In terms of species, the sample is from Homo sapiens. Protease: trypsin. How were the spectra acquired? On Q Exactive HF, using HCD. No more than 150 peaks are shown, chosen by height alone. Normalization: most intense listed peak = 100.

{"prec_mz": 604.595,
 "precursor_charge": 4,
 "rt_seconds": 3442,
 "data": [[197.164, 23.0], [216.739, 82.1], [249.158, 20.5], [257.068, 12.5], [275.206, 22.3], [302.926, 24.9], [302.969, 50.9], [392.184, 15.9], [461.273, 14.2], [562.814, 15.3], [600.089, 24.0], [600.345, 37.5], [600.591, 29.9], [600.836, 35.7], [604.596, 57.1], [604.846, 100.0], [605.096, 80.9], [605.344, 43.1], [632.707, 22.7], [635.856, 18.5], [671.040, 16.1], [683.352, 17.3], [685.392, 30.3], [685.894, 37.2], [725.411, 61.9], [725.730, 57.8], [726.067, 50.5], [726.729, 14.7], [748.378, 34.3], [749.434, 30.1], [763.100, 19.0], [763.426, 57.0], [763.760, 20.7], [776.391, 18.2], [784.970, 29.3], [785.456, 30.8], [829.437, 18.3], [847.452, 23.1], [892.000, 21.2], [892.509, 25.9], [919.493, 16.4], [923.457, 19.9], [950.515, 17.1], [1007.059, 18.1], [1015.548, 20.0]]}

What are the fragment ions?
275.206 y2; 461.273 y4; 829.437 y7; 635.856 y11(2+); 685.392 y12(2+); 749.434 y13(2+); 784.970 y14(2+); 892.000 y16(2+); 632.707 y17(3+); 671.040 y18(3+); 725.411 y19(3+); 763.100 y20(3+); 748.378 b6; 847.452 b7; 785.456 b14-NH3(2+); 600.089 parent-H2O(4+); 600.345 parent-NH3(4+); 604.596 parent(4+); 600.591 parent-NH3(4+) 13C; 600.836 parent-NH3(4+) 13C2; 604.846 parent(4+) 13C; 605.096 parent(4+) 13C2; 605.344 parent(4+) 13C3; 685.894 y12(2+) 13C; 892.509 y16(2+) 13C

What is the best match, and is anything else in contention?
KLYDIDVAKVNTLIRPDGEKK
Match confidence: 99%

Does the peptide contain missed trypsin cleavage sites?
Yes, 3; the enzyme did not cut after K1, K9 and K20.

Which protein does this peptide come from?
Large ribosomal subunit protein uL23 (RPL23A, P62750), residues 115 to 135.

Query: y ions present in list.
y2, y4, y7, y11, y12, y13, y14, y16, y17, y18, y19 and y20.